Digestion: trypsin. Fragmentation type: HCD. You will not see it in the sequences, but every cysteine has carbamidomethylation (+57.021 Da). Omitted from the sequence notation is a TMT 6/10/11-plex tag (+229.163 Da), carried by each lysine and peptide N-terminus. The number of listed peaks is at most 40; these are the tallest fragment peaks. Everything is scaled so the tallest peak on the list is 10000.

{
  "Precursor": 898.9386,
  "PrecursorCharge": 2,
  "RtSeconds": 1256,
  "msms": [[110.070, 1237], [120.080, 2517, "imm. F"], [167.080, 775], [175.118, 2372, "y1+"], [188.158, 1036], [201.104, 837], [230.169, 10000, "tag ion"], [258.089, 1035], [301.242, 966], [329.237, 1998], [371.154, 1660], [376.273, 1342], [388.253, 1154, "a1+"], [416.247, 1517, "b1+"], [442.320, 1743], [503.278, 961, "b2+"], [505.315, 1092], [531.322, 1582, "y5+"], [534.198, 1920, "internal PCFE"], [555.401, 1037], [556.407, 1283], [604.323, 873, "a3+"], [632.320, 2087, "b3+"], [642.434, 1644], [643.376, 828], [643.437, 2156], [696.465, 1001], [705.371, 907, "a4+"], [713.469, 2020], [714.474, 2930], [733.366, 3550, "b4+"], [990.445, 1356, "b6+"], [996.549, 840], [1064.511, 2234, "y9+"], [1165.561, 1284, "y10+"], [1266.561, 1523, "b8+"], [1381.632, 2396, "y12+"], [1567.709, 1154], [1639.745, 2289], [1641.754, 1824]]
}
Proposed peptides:
- WSETPCFEIATAR, 0.99
Mods: only the fixed ones; Mass error: -7.8 ppm; Matched intensity: 54%; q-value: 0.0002; Observed mass: 1795.863 Da